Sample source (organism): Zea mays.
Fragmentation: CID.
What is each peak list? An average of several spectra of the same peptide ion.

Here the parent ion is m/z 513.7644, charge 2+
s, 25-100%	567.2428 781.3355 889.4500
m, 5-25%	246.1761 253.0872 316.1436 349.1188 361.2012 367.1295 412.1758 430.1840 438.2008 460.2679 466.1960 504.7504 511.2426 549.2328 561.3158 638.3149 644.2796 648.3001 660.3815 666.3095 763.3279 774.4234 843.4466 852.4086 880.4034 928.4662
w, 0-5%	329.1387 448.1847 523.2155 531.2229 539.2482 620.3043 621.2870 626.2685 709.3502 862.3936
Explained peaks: 246.1761 y2 +VK, 361.2012 y3 +D, 460.2679 y4 +V, 561.3158 y5 +T, 660.3815 y6 +V, 774.4234 y7 +N, 889.4500 y8 +N[Deamidated], 253.0872 b2 +HN[Deamidated], 367.1295 b3 +N, 466.1960 b4 +V, 567.2428 b5 +T, 666.3095 b6 +V, 781.3355 b7 +D, 880.4034 b8 +V, 349.1188 b3-H2O, 448.1847 b4-H2O, 549.2328 b5-H2O, 648.3001 b6-H2O, 763.3279 b7-H2O, 862.3936 b8-H2O, 438.2008 a4, 539.2482 a5, 638.3149 a6, 852.4086 a8, 504.7504 parent-H2O^2, 316.1436 internal TVD, 329.1387 internal N[Deamidated]NV, 430.1840 internal N[Deamidated]NVT
Suggested sequence: HN[Deamidated]NVTVDVK
Conf.: 0.99
Competing matches: none in contention
Formula: C43H71N13O16; Calculated mass: 1025.5142 Da; Backbone bonds with an ion: 8 of 8; Order not shown by the fragments: none